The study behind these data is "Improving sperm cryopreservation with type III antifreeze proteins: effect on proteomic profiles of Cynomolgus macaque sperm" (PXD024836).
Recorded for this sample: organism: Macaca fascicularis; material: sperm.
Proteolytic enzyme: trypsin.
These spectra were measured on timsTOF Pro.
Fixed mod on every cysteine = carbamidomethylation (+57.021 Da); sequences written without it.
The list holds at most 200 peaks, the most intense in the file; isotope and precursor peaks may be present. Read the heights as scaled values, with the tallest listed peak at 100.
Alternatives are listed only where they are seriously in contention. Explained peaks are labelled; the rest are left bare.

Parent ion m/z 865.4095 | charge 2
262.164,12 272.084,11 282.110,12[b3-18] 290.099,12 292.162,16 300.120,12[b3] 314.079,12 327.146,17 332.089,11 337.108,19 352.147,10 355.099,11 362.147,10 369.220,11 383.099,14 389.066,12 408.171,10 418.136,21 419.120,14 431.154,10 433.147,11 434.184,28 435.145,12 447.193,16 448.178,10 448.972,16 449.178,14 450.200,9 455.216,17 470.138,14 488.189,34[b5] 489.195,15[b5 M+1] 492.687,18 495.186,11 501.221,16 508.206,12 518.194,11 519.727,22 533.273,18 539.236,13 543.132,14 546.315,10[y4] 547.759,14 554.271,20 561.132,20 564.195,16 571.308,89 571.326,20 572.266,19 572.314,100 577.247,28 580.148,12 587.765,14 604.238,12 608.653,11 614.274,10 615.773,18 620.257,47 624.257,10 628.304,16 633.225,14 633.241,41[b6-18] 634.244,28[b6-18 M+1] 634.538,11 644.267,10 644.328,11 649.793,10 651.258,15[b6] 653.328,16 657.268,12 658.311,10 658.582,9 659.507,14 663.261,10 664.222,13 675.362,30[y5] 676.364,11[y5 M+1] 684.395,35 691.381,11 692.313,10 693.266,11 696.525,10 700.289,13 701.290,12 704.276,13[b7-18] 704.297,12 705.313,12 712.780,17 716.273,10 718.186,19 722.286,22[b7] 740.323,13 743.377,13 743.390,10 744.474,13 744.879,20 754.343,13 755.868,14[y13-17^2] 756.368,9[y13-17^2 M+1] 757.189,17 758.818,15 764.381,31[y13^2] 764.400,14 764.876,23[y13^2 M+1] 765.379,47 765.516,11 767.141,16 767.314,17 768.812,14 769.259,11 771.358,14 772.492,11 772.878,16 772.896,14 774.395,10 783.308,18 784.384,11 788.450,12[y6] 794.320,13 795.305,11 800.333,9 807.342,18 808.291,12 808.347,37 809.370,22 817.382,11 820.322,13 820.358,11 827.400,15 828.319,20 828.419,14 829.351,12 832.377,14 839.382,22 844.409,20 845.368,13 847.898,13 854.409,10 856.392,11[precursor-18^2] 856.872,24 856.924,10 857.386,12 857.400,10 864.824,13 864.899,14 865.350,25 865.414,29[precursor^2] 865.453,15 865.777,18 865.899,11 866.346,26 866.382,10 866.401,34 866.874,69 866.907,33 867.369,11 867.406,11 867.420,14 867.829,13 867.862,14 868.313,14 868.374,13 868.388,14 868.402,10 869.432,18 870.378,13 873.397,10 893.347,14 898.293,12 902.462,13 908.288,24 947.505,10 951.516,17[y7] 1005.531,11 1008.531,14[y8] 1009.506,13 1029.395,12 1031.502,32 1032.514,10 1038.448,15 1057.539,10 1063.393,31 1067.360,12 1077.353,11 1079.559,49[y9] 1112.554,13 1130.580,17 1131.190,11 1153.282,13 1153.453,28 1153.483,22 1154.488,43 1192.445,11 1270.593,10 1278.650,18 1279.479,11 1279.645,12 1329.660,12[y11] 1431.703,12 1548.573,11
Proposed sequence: SDPTSYAGYIEDLK(+43.01)K, very low; else SDPTSYAGYIEDLKK(+43.01), very low
The doubt is over which residue is modified.